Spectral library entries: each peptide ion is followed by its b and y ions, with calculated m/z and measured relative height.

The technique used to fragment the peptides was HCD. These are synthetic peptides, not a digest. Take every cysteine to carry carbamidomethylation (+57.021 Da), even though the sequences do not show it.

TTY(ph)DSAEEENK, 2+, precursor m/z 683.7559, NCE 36
147.113 32 y(1)
203.103 82 b(2)
261.156 96 y(2)
390.198 42 y(3)
519.241 71 y(4)
561.159 19 b(4)
633.232 18 y(10)++
648.191 4 b(5)
648.284 54 y(5)
719.321 47 y(6)
806.353 80 y(7)
921.380 100 y(8)
1164.409 100 y(9)
1265.457 10 y(10)

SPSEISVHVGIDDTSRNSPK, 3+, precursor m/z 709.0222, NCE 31
147.113 25 y(1)
185.092 48 b(2)
244.166 26 y(2)
272.124 11 b(3)
395.214 15 y(7)++
401.167 32 b(4)
419.209 8 b(8)++
452.728 10 y(8)++
514.251 13 b(5)
595.294 26 y(11)++
644.828 14 y(12)++
700.351 10 b(7)
713.358 49 y(13)++
762.892 12 y(14)++
789.421 20 y(7)
806.408 100 y(15)++
862.950 69 y(16)++
904.448 16 y(8)
927.471 34 y(17)++
941.451 9 b(18)++
970.987 83 y(18)++
993.500 8 b(10)
1019.475 15 y(9)
1132.559 8 y(10)
1189.581 39 y(11)
1288.649 17 y(12)

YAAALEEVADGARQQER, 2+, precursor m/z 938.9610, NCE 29
175.119 18 y(1)
235.108 7 b(2)
306.145 9 b(3)
377.182 13 b(4)
432.220 3 y(3)
490.266 8 b(5)
560.279 6 y(4)
565.289 17 y(10)++
619.309 6 b(6)
629.810 27 y(11)++
694.332 4 y(12)++
748.351 12 b(7)
750.874 3 y(13)++
786.392 3 y(14)++
821.911 12 y(15)++
844.438 100 y(7)
847.420 13 b(8)
857.429 6 y(16)++
918.457 8 b(9)
1033.484 31 b(10)
1317.643 3 b(13)
1702.803 13 b(16)

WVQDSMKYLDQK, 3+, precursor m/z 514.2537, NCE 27
147.113 12 y(1)
275.171 60 y(2)
286.155 24 b(2)
333.676 3 y(5)++
390.198 12 y(3)
397.724 5 y(6)++
414.214 3 b(3)
463.244 3 y(7)++
503.282 12 y(4)
506.760 19 y(8)++
529.241 2 b(4)
564.274 21 y(9)++
616.273 3 b(5)
628.303 94 y(10)++
633.795 6 b(10)++
666.346 25 y(5)
677.837 100 y(11)++
697.824 2 b(11)++
747.313 1 b(6)
794.441 6 y(6)
925.481 2 y(7)
1012.513 4 y(8)
1127.540 7 y(9)

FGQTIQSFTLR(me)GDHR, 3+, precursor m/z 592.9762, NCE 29
175.119 14 y(1)
205.097 16 b(2)
312.178 100 y(2)
333.156 22 b(3)
434.203 8 b(4)
434.741 3 y(7)++
508.275 8 y(8)++
547.287 2 b(5)
551.791 30 y(9)++
615.821 79 y(10)++
672.363 55 y(11)++
722.886 99 y(12)++
733.375 3 b(13)++
786.916 14 y(13)++
815.426 48 y(14)++

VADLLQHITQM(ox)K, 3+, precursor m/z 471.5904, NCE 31
147.113 39 y(1)
171.113 49 b(2)
286.140 19 b(3)
294.148 25 y(2)
387.202 19 y(6)++
399.224 3 b(4)
422.207 7 y(3)
451.232 9 y(7)++
507.774 31 y(8)++
523.254 45 y(4)
564.316 38 y(9)++
621.829 79 y(10)++
636.339 30 y(5)
657.348 100 y(11)++
773.397 58 y(6)
901.456 22 y(7)
1014.540 12 y(8)

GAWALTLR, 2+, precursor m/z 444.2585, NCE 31
129.066 6 b(2)
175.119 13 y(1)
288.203 5 y(2)
315.145 18 b(3)
380.229 2 y(6)++
386.182 6 b(4)
389.251 26 y(3)
502.335 63 y(4)
573.372 100 y(5)
759.451 21 y(6)

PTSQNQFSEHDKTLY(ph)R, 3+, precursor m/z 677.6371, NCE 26
175.119 2 y(1)
199.108 21 b(2)
380.691 1 y(5)++
414.198 4 b(4)
438.205 1 y(6)++
506.734 11 y(7)++
531.233 1 y(3)
571.255 2 y(8)++
578.755 4 b(10)++
614.772 7 y(9)++
632.280 8 y(4)
636.268 8 b(11)++
656.300 5 b(6)
688.306 15 y(10)++
700.315 6 b(12)++
752.335 2 y(11)++
760.375 12 y(5)
809.357 28 y(12)++
873.386 3 y(13)++
875.402 5 y(6)
916.902 100 y(14)++
967.426 62 y(15)++
1012.461 2 y(7)
1019.443 1 b(9)
1228.536 1 y(9)

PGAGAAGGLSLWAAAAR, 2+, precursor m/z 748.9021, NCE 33
155.081 35 b(2)
175.119 13 y(1)
226.119 35 b(3)
246.156 5 y(2)
283.140 34 b(4)
317.193 9 y(3)
354.177 42 b(5)
388.230 11 y(4)
425.214 22 b(6)
459.267 18 y(5)
482.236 4 b(7)
539.257 5 b(8)
645.347 26 y(6)
652.341 7 b(9)
739.373 4 b(10)
758.431 14 y(7)
845.463 47 y(8)
852.457 4 b(11)
958.547 15 y(9)
1015.568 32 y(10)
1038.537 2 b(12)
1072.590 100 y(11)
1109.574 2 b(13)
1143.627 77 y(12)
1214.664 18 y(13)
1271.686 29 y(14)
1342.723 10 y(15)
1399.744 18 y(16)